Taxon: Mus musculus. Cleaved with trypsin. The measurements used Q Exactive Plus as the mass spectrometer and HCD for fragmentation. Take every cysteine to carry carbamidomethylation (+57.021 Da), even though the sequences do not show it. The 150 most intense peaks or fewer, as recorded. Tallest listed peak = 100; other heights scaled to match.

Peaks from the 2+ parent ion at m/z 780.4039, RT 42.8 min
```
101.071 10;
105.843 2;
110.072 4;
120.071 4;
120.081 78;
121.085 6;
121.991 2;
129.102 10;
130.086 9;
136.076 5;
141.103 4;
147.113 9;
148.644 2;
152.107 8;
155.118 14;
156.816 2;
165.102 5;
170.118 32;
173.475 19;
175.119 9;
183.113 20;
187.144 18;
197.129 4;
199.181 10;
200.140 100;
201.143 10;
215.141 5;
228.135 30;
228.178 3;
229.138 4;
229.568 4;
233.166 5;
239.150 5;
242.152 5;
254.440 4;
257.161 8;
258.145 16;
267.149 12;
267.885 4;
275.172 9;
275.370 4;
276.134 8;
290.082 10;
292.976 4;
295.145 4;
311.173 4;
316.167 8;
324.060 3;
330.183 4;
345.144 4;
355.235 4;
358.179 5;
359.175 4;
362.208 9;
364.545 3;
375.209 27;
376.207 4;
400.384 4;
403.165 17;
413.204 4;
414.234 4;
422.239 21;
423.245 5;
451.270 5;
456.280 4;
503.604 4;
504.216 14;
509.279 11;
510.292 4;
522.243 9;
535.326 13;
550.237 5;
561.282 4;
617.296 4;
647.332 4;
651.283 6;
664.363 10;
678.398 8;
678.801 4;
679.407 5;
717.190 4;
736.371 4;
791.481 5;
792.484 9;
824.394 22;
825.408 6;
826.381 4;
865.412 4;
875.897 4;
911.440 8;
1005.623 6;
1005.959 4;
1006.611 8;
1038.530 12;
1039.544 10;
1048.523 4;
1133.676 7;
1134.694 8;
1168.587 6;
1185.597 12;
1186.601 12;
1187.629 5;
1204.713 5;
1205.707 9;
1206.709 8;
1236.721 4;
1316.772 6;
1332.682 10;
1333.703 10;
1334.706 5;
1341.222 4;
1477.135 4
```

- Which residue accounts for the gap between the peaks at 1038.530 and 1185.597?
  Peak-to-peak difference 147.067; matches phenylalanine (F), residue mass 147.068.

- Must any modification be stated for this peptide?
  Yes, the peptide bears hydroxyisobutyrylation on K5.

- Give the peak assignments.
  immonium Q	101.071
immonium F	120.081
immonium F isotope	121.085
y1-H2O	129.102
y1-NH3	130.086
y1	147.113
a2	200.140
a2 isotope	201.143
b2	228.135
b2 isotope	229.138
y2-H2O	257.161
y2-NH3	258.145
FF-CO internal	267.149
y2	275.172
FQ internal	276.134
CE internal	290.082
FF internal	295.145
b3-NH3	358.179
FK[+86.0368] internal	362.208
b3	375.209
CEL internal	403.165
y3	422.239
y3 isotope	423.245
K[+86.0368]CE internal	504.216
FFK[+86.0368] internal	509.279
y4	535.326
CELF internal	550.237
b8-NH3++	561.282
K[+86.0368]CEL internal	617.296
y5-NH3	647.332
FK[+86.0368]CE internal	651.283
y5	664.363
y6	824.394
y7	1038.530
y8-NH3	1168.587
y8	1185.597
y8 isotope	1186.601
y9	1332.682

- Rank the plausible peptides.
  NLFFK[+86.0368]CELFQK
Match confidence: fairly high, 90%
Next best: -

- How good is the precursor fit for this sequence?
  We calculate m/z 780.4000, so the error is +5.0 ppm.

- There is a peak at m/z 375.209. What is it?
  The ion observed at m/z 375.209 is b3. It represents the first 3 residues (NLF), charge 1+.

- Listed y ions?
  y1, y2, y3, y4, y5, y6, y7, y8 and y9.

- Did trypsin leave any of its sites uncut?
  No missed sites.